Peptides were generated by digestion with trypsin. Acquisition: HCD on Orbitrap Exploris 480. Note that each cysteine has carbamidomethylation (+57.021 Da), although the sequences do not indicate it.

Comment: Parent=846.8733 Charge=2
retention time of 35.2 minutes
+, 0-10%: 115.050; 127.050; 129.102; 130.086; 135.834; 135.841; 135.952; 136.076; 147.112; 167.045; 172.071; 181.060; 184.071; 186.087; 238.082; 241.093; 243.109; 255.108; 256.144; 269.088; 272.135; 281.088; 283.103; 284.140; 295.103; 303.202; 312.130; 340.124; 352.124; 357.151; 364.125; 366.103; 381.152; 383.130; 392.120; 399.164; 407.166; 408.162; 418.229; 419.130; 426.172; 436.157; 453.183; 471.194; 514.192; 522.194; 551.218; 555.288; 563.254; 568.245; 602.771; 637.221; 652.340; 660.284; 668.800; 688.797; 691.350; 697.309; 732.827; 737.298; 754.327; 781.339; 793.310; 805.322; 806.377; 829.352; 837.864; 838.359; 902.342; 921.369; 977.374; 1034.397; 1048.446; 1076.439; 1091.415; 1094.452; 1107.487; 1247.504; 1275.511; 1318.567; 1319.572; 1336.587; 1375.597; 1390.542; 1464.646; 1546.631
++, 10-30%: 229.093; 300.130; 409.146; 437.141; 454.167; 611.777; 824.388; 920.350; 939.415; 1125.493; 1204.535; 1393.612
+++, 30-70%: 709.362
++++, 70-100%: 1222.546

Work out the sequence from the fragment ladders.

Neutral mass 1691.732 Da (precursor m/z 846.8733, 2+).

Beginning at water plus a proton (19.018), read the y ions from the C-terminus:
y1 147.112: +128.094 = K
y ion 303.202: +156.090 = possibly R, or G + V
y ion 418.229: +115.027 = D
y ion 555.288: +137.059 = H
y ion 652.340: +97.052 = P
y ion 709.362: +57.022 = G
y ion 824.388: +115.026 = D
y ion 939.415: +115.027 = D
y ion 1125.493: +186.078 = W
y ion 1222.546: +97.053 = P
y ion 1336.587: +114.041 = N
y ion 1393.612: +57.025 = G
y ion 1464.646: +71.034 = A
Last y -> MH+ (whole peptide): 228.09 = possibly D + L/I, or E + V, or M + P, or N + N

b ions, from the N-terminus, starting at a proton (1.007):
b ion 115.050: +114.043 = perhaps N, or G + G
b ion 229.093: +114.043 = N
b ion 300.130: +71.037 = A
b ion 357.151: +57.021 = G
b ion 471.194: +114.043 = N
b ion 568.245: +97.051 = P
b ion 754.327: +186.082 = W
b ion 1275.511: +521.184 = a gap, not read here
b ion 1390.542: +115.031 = D
b ion 1546.631: +156.089 = possibly R, or G + V
The last b ion falls 128.10 short of MH+ minus water, which corresponds to K

That gives [114.043 Da]NAGNPWDDGPHD[156.089 Da]K; these steps do not settle the rest.

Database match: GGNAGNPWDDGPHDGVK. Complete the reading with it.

GG accounts for the 114.043 gap (calc. 114.043).
GV accounts for the 156.089 gap (calc. 156.090).
Total: 1691.729 Da calculated, 1691.732 Da from the precursor.

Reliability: 99%
Identified fragments: y11 = 1222.546 | y7 = 709.362 | b6-NH3 = 454.167 | y11++ = 611.777 | y9 = 939.415 | b3 = 229.093 | y8 = 824.388 | y10 = 1125.493 | y13 = 1393.612 | b4 = 300.130 | y11-H2O = 1204.535 | b5-NH3 = 340.124 | a4 = 272.135 | y3 = 303.202 | b6 = 471.194 | y6 = 652.340 | b5 = 357.151 | y12 = 1336.587 | y4 = 418.229 | y1 = 147.112 | int NA = 186.087 | int PWDD = 514.192 | precursor-NH3++ = 838.359 | b6-H2O = 453.183 | y12++ = 668.800 | y10++ = 563.254 | y11-H2O++ = 602.771 | int GNA = 243.109 | b4-NH3 = 283.103 | int PWD = 399.164 | int PW-CO = 256.144 | int PW = 284.140 | y7-H2O = 691.350 | precursor-H2O++ = 837.864 | int DGPH = 407.166 | y1-H2O = 129.102 | y5 = 555.288 | b14 = 1390.542 | y1-NH3 = 130.086 | y12-NH3 = 1319.572 | b8-NH3 = 737.298 | y14++ = 732.827 | b2 = 115.050 | b7 = 568.245 | b7-NH3 = 551.218 | int GN = 172.071 | b13 = 1275.511 | y14 = 1464.646 | b8 = 754.327 | y8-H2O = 806.377 | y12-H2O = 1318.567 | y13-H2O = 1375.597 | y13++ = 697.309 | y12-NH3++ = 660.284 | y13-NH3++ = 688.797 | y10-H2O = 1107.487 | y15-NH3++ = 781.339 | b16 = 1546.631